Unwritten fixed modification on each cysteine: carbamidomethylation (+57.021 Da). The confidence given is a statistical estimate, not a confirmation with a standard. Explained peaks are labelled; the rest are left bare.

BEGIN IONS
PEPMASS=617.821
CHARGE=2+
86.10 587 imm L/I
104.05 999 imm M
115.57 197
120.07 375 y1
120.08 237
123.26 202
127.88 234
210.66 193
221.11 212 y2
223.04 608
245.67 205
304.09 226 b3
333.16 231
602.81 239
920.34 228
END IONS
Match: GDMAQAILTLTT [0.90]
Modified residues: none; Elemental formula: C52H91N13O19S; Calculated monoisotopic mass: 1233.6275 Da; Intensity explained: 48%; Cleavages seen: 3 of 11; From protein: Nascent polypeptide-associated complex protein (nac, A0A060HKS4); Measured neutral mass: 1233.627 Da; Stretches of unproven order: G1-M3, A4-L10

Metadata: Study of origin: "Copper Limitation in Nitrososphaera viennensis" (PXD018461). The biological material was derived from Nitrososphaera viennensis EN76. Sample conditions: strain: EN76; material: cells; treatment: copper limitation (TETA chelator); time: 13 days; extract: TRIzol protein extract. Proteins were digested with trypsin. Instrument: Q Exactive Plus. Multiply charged fragments may be listed at their singly charged m/z, since the data were charge-deconvoluted.